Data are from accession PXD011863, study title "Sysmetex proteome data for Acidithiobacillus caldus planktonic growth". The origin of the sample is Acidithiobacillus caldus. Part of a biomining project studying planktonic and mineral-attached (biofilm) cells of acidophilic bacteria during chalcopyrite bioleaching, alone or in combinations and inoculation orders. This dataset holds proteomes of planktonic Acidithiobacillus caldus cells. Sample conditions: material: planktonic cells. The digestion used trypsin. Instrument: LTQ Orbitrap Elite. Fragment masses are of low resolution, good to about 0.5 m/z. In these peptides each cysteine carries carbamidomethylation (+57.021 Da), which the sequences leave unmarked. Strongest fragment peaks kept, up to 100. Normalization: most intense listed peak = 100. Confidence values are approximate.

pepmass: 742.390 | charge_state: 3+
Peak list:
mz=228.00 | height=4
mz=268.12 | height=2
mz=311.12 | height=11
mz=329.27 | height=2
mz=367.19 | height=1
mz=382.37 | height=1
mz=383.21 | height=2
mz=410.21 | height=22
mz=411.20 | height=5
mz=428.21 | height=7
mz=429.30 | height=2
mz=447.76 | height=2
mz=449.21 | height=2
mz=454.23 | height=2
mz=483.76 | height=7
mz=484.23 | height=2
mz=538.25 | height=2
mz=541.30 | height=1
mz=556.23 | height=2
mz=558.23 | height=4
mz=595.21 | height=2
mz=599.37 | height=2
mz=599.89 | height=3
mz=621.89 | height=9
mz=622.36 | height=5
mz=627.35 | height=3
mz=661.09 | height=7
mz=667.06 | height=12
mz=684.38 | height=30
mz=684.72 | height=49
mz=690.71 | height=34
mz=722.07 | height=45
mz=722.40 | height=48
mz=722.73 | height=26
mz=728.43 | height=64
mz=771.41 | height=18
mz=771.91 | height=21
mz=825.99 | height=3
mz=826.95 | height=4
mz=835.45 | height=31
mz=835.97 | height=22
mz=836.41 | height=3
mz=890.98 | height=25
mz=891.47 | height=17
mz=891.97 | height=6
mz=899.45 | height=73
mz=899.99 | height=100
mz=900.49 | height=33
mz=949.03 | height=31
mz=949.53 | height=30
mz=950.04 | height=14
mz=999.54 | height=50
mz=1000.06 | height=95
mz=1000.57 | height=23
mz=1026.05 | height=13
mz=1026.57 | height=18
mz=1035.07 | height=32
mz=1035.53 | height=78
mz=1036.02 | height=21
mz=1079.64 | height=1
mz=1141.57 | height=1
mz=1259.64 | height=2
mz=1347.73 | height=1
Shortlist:
- [+43.0058]-IATVQQAIDYISAHLPKQDA, probability 0.90
Formula: C98H157N27O32 | Theoretical neutral mass: 2224.1488 Da | Intensity explained: 38% | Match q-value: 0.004 | Measured neutral mass: 2224.148 Da | Order not shown by the fragments: A7-D9, S12-L15, P16-A20
Interpreted peaks: 558.23 -> y5, 483.76 -> y9^2+, 1079.64 -> y10, 621.89 -> y11^2+, 771.41 -> y14^2+, 835.45 -> y15^2+, 899.45 -> y16^2+, 949.03 -> y17^2+, 999.54 -> y18^2+, 667.06 -> y18^3+, 1035.53 -> y19^2+, 690.71 -> y19^3+, 228.00 -> b2, 329.27 -> b3, 428.21 -> b4, 556.23 -> b5, 684.38 -> b6, 1259.64 -> b11, 1026.05 -> y19-18^2+, 311.12 -> b3-18, 410.21 -> b4-18, 411.20 -> b4-18 13C, 429.30 -> b4 13C